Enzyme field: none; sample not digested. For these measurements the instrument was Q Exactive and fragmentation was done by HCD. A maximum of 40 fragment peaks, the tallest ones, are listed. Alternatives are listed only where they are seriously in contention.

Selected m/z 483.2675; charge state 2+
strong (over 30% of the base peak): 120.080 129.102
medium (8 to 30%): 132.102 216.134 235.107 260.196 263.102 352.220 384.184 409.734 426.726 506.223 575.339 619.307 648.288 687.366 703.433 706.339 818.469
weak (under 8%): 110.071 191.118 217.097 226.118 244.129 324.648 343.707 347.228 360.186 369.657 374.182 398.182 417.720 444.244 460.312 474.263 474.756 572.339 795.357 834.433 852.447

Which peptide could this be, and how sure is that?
{"FDKDLSKL": "almost certain, 99%"}

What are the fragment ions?
immonium F = 120.080, y6 = 703.433, y1 = 132.102, int SK = 216.134, y5 = 575.339, a2 = 235.107, b6 = 706.339, b4 = 506.223, y6++ = 352.220, b5 = 619.307, y7++ = 409.734, y2 = 260.196, b2 = 263.102, b7++ = 417.720, precursor-H2O++ = 474.263, y3 = 347.228, int DK = 244.129, y4 = 460.312, precursor-NH3++ = 474.756, int KDLS = 444.244, y6-NH3++ = 343.707, b7 = 834.433

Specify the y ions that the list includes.
y1, y2, y3, y4, y5, y6 and y7.

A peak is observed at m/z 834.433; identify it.
The peak at m/z 834.433 comes from b7, that is, the first 7 residues (FDKDLSK), charge 1+.

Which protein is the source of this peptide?
Disheveled-associated activator of morphogenesis 1 (DAAM1, Q9Y4D1), residues 1046 to 1053.